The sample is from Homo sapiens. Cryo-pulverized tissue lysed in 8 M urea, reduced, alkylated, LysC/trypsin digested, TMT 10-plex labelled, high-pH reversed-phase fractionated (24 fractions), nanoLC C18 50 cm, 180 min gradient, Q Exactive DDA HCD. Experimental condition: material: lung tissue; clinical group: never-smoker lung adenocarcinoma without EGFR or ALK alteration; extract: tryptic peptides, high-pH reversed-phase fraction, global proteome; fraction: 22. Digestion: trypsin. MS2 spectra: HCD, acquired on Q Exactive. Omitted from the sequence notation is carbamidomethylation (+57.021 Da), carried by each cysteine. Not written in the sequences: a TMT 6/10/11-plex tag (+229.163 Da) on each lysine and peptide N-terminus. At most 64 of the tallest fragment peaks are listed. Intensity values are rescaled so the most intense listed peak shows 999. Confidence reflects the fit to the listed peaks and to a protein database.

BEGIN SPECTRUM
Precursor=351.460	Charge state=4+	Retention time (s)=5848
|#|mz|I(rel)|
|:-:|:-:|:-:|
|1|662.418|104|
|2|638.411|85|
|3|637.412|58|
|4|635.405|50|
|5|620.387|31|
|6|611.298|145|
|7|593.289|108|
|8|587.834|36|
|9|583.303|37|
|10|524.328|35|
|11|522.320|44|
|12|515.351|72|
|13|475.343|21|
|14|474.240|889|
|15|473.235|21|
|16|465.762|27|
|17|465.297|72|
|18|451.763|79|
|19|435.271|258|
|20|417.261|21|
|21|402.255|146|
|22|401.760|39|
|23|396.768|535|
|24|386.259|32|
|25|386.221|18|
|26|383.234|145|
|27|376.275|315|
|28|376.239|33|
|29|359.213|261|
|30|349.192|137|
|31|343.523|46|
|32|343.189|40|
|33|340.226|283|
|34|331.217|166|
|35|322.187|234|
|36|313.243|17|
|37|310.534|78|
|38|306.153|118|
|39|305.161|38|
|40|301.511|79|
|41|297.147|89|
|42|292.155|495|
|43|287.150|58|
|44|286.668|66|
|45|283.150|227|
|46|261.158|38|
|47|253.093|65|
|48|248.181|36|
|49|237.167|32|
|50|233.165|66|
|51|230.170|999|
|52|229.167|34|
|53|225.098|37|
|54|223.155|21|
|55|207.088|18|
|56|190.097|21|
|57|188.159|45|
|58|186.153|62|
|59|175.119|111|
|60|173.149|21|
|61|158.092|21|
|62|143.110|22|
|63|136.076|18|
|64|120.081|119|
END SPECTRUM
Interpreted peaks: 376.275 (y1 +K); 340.226 (y3²⁺ +FR); 396.768 (y4²⁺ +L); 465.297 (y5²⁺ +H); 310.534 (y5³⁺); 359.213 (b1 +E); 474.240 (b2 +D); 611.298 (b3 +H); 306.153 (b3²⁺); 343.189 (b6³⁺ +LFR); 515.351 (y2-NH3); 662.418 (y3-NH3); 593.289 (b3-H2O); 297.147 (b3-H2O²⁺); 331.217 (a1); 583.303 (a3); 225.098 (internal DH-CO); 233.165 (internal LF-CO); 253.093 (internal DH); 261.158 (internal LF); 417.261 (internal LFR); 120.081 (imm(F)); 230.170 (whole tag); 343.523 (b6³⁺ isotope)
Candidates, best first:
* EDHLFRK (0.98)
Modified residues: only the fixed ones; Calculated mass: 1401.8134 Da; Matched intensity: 61%; Cleavages seen: 5 of 6; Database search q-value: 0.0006; Protein match: HLA class II histocompatibility antigen, DR alpha chain (HLA-DRA, P01903); Location: 166-172; Protein's organism: Homo sapiens; Neutral mass: 1401.811 Da; Residues whose order the peaks leave open: F5-R6